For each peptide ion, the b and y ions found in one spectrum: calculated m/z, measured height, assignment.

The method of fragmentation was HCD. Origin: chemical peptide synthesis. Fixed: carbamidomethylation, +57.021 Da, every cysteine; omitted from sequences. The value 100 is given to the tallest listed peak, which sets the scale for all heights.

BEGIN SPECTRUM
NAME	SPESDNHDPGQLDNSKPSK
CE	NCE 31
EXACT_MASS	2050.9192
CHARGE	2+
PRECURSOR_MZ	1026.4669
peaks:
147.113 = 5 y1 | 185.092 = 8 b2 | 234.145 = 12 y2 | 314.135 = 3 b3 | 331.198 = 85 y3 |
459.293 = 10 y4 | 516.194 = 8 b5 | 546.325 = 5 y5 | 630.237 = 7 b6 | 660.367 = 20 y6 |
696.787 = 3 b13^2 | 753.808 = 3 b14^2 | 767.295 = 17 b7 | 768.874 = 10 y14^2 | 775.394 = 10 y7 |
797.324 = 3 b15^2 | 826.387 = 3 y15^2 | 861.372 = 7 b16^2 | 869.903 = 20 y16^2 | 882.322 = 100 b8 |
888.479 = 7 y8 | 909.898 = 3 b17^2 | 934.424 = 7 y17^2 | 953.414 = 2 b18^2 | 982.951 = 5 y18^2 |
1036.397 = 3 b10 | 1073.559 = 3 y10 | 1164.455 = 10 b11 | 1170.611 = 95 y11 | 1277.539 = 5 b12 |
1285.638 = 12 y12 | 1392.566 = 15 b13 | 1422.697 = 5 y13 | 1506.609 = 5 b14 | 1593.641 = 3 b15 |
1721.736 = 17 b16
END SPECTRUM

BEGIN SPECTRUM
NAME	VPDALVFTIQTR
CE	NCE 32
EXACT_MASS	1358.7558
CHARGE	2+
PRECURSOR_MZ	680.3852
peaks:
175.119 = 8 y1 | 197.128 = 8 b2 | 276.167 = 3 y2 | 312.155 = 12 b3 | 383.193 = 20 b4 |
404.225 = 7 y3 | 496.277 = 32 b5 | 517.309 = 9 y4 | 595.345 = 6 b6 | 618.357 = 28 y5 |
630.851 = 18 y11^2 | 765.425 = 100 y6 | 864.494 = 78 y7 | 977.578 = 30 y8 | 1048.615 = 18 y9 |
1163.642 = 31 y10 | 1260.695 = 7 y11
END SPECTRUM

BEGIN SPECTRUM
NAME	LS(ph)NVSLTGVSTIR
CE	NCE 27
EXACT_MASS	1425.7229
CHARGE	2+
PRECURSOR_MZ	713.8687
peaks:
175.119 = 6 y1 | 281.090 = 4 b2 | 288.203 = 3 y2 | 389.251 = 7 y3 | 395.133 = 3 b3 |
476.283 = 31 y4 | 494.201 = 8 b4 | 516.806 = 1 y10^2 | 575.351 = 9 y5 | 632.373 = 58 y6 |
733.420 = 83 y7 | 846.504 = 33 y8 | 933.536 = 100 y9 | 1032.605 = 10 y10 | 1146.648 = 5 y11
END SPECTRUM

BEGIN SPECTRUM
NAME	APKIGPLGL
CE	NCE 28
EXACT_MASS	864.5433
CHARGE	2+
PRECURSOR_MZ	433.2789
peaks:
132.102 = 30 y1 | 169.097 = 10 b2 | 189.123 = 64 y2 | 282.679 = 11 b6^2 | 297.192 = 9 b3 |
302.207 = 3 y3 | 339.221 = 2 b7^2 | 367.732 = 3 b8^2 | 397.760 = 100 y8^2 | 399.260 = 8 y4 |
410.276 = 12 b4 | 456.282 = 11 y5 | 467.298 = 11 b5 | 564.350 = 8 b6 | 569.366 = 10 y6 |
677.434 = 46 b7 | 697.461 = 39 y7 | 734.456 = 29 b8 | 794.513 = 25 y8
END SPECTRUM

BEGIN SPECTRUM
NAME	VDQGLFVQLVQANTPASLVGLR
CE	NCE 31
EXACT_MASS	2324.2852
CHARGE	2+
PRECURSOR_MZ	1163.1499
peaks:
175.119 = 15 y1 | 215.103 = 3 b2 | 288.203 = 3 y2 | 343.161 = 6 b3 | 345.224 = 33 y3 |
400.183 = 11 b4 | 444.293 = 14 y4 | 513.267 = 16 b5 | 557.377 = 8 y5 | 644.409 = 11 y6 |
660.335 = 29 b6 | 715.446 = 3 y7 | 759.404 = 15 b7 | 812.499 = 69 y8 | 887.462 = 14 b8 |
913.547 = 24 y9 | 1000.546 = 20 b9 | 1027.589 = 46 y10 | 1098.627 = 64 y11 | 1099.615 = 26 b10 |
1226.685 = 100 y12 | 1227.673 = 38 b11 | 1298.710 = 4 b12 | 1325.754 = 76 y13 | 1438.838 = 46 y14 |
1566.896 = 59 y15 | 1665.965 = 29 y16 | 1813.033 = 17 y17
END SPECTRUM

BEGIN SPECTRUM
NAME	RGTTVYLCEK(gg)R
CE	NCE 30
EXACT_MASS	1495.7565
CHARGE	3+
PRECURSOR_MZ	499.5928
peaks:
175.119 = 7 y1 | 339.682 = 3 b6^2 | 353.669 = 11 y4^2 | 396.224 = 2 b7^2 | 410.211 = 11 y5^2 |
416.225 = 23 b4 | 417.257 = 14 y2 | 491.742 = 5 y6^2 | 515.294 = 91 b5 | 546.299 = 30 y3 |
678.357 = 82 b6 | 706.330 = 100 y4 | 791.441 = 16 b7 | 819.414 = 39 y5 | 951.472 = 1 b8 |
982.477 = 13 y6
END SPECTRUM

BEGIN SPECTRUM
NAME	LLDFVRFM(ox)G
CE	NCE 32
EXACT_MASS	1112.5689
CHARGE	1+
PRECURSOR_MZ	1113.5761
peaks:
227.175 = 8 b2 | 342.202 = 43 b3 | 370.143 = 10 y3 | 489.271 = 22 b4 | 588.339 = 22 b5 |
744.440 = 70 b6 | 772.381 = 100 y6 | 891.509 = 10 b7
END SPECTRUM

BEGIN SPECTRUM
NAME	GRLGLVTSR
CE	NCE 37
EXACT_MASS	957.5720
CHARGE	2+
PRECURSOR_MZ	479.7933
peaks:
175.119 = 66 y1 | 214.130 = 27 b2 | 262.151 = 8 y2 | 327.214 = 3 b3 | 349.221 = 3 b7^2 |
363.199 = 25 y3 | 384.235 = 5 b4 | 451.283 = 7 y8^2 | 462.267 = 42 y4 | 497.319 = 37 b5 |
575.351 = 20 y5 | 596.388 = 41 b6 | 632.373 = 100 y6 | 697.436 = 19 b7 | 745.457 = 81 y7 |
784.468 = 14 b8
END SPECTRUM

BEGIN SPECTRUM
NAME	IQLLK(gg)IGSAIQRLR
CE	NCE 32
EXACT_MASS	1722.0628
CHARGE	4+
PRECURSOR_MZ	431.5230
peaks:
175.119 = 5 y1 | 242.150 = 24 b2 | 288.203 = 1 y2 | 343.227 = 1 y5^2 | 355.234 = 14 b3 |
378.746 = 4 y6^2 | 419.258 = 2 y10^3 | 422.262 = 11 y7^2 | 450.772 = 100 y8^2 | 456.953 = 4 y11^3 |
468.318 = 3 b4 | 494.647 = 2 y12^3 | 507.314 = 68 y9^2 | 572.363 = 2 y4 | 628.383 = 19 y10^2 |
684.925 = 11 y11^2 | 710.456 = 2 b5 | 741.467 = 1 y12^2
END SPECTRUM

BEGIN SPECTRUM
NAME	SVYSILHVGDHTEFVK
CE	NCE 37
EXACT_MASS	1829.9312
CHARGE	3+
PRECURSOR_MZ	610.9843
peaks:
147.113 = 66 y1 | 187.108 = 100 b2 | 197.128 = 2 y3^2 | 246.181 = 33 y2 | 350.171 = 8 b3 |
393.250 = 25 y3 | 438.217 = 10 y7^2 | 466.727 = 4 y8^2 | 522.292 = 23 y4 | 584.791 = 52 y10^2 |
604.807 = 12 b11^2 | 623.340 = 21 y5 | 641.333 = 18 y11^2 | 697.875 = 6 y12^2 | 741.391 = 20 y13^2 |
760.399 = 38 y6 | 800.430 = 5 b7 | 822.923 = 14 y14^2 | 842.920 = 17 b15^2 | 875.426 = 11 y7 |
899.499 = 4 b8 | 932.447 = 76 y8 | 1031.516 = 60 y9 | 1168.575 = 44 y10 | 1281.659 = 7 y11
END SPECTRUM